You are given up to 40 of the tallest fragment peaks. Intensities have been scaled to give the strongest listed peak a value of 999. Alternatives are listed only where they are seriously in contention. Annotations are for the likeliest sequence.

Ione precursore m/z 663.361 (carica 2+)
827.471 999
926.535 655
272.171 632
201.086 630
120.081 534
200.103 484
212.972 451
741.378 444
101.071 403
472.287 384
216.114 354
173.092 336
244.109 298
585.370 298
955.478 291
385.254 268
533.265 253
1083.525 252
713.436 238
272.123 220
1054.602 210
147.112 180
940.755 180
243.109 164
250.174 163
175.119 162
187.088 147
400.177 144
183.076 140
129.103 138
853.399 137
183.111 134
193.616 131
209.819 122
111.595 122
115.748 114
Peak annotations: 827.471 y7 | 926.535 y8 | 272.171 y2 | 201.086 b2 | 200.103 internal AQ | 101.071 imm Q | 472.287 y4 | 173.092 a2 | 585.370 y5 | 385.254 y3 | 713.436 y6 | 272.123 b3 | 1054.602 y9 | 243.109 internal NQ | 175.119 y1 | 400.177 b4 | 183.076 b2-H2O
Best hit: AEAQVNQISLPR
Conf.: almost certain
Mods: none | Elemental formula: C56H96N18O19 | Monoisotopic mass: 1324.7099 Da | Backbone bonds with an ion: 10 of 11 | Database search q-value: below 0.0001 | Protein match: COMM domain-containing protein 9 (COMMD9, Q2TBN5) | Location: 111-122

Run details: Sample: Bos taurus. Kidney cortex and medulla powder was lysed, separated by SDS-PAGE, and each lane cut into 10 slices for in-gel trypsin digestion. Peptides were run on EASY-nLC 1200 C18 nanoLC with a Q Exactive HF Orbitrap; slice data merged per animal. The sample: strain: German Holstein; material: kidney cortex and medulla; medium: total mixed ration, 15% crude protein. Protein digestion was performed with trypsin. Acquisition was done on Q Exactive HF.